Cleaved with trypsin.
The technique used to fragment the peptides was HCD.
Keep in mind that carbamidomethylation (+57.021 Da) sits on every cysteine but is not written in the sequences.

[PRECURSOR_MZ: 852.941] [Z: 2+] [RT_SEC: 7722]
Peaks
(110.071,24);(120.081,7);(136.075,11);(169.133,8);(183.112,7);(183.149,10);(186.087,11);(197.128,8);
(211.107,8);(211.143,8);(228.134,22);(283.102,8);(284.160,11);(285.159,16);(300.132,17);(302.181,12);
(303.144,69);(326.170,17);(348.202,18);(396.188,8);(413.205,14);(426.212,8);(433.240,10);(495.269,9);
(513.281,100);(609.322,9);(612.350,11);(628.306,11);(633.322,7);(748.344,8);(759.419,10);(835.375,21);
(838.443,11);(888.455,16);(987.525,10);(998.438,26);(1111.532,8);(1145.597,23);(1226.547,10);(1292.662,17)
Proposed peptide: INGQFGTVEFVPIHF
Assignment confidence: very high
Lower-ranked matches: none found
Modifications: none
Elemental formula: C82H117N19O21
Calculated mass: 1703.8671 Da
Intensity explained: 67%
Specificity: one end was not made by the enzyme
Residues the ladder does not order: I1-N2, G6-T7, P12-I13, H14-F15
Interpreted peaks: 110.07 [immonium H] | 120.08 [immonium F] | 169.13 [VP-CO internal] | 183.15 [PI-CO internal] | 186.09 [GQ internal] | 197.13 [VP internal] | 211.11 [b2-NH3] | 211.14 [PI internal] | 228.13 [b2] | 285.16 [b3] | 300.13 [NGQ internal] | 303.14 [y2] | 348.20 [PIH internal] | 396.19 [b4-NH3] | 495.27 [y4-H2O] | 513.28 [y4] | 612.35 [y5] | 759.42 [y6] | 888.46 [y7] | 987.53 [y8] | 1145.60 [y10] | 1292.66 [y11]